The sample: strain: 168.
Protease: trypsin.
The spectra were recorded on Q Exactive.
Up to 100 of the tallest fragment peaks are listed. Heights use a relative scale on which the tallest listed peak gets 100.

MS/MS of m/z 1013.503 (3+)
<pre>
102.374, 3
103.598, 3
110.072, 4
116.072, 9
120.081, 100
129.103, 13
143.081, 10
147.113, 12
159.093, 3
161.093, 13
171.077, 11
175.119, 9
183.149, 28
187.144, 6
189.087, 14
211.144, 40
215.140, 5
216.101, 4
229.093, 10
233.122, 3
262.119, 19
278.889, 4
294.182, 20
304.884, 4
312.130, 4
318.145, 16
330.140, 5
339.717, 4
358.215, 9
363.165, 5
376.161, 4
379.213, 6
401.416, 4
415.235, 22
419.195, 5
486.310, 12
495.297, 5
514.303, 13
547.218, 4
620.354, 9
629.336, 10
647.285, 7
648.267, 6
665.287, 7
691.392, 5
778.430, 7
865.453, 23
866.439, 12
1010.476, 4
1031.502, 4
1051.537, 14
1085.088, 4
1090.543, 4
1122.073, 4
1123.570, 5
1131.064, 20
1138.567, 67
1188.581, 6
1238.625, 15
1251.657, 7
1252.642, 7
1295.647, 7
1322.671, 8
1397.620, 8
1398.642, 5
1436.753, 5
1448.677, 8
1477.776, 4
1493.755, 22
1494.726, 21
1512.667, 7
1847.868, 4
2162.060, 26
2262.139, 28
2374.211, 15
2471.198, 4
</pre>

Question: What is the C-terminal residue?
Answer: R = arginine.

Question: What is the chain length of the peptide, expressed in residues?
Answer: It has 29 residues.

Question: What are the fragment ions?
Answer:
- 175.119: y1 +R
- 379.213: y3 +GF
- 620.354: y6 +GAL
- 691.392: y7 +A
- 778.430: y8 +S
- 865.453: y9 +S
- 1051.537: y10 +W
- 1138.567: y11 +S
- 1251.657: y12 +I
- 1322.671: y13 +A
- 1436.753: y14 +N
- 1493.755: y15 +G
- 866.439: y17^2 +TH
- 2162.060: y21
- 2374.211: y23 +IV
- 189.087: b2 +ST
- 665.287: b6
- 1131.064: b21^2
- 1122.073: y22-18^2
- 171.077: b2-18
- 318.145: b3-18
- 547.218: b5-17
- 647.285: b6-18
- 648.267: b6-17
- 161.093: a2
- 187.144: int(TI-28)
- 215.140: int(TI)
- 229.093: int(NN)
- 262.119: int(FN)
- 312.130: int(NNT-18)
- 330.140: int(NNT)
- 363.165: int(TFN)
- 376.161: int(FNN)
- 110.072: immonium H
- 120.081: immonium F
- 159.093: immonium W

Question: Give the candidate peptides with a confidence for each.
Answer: STFNNTIVTITDTHGNAISWSSAGALGFR
Match probability: 99%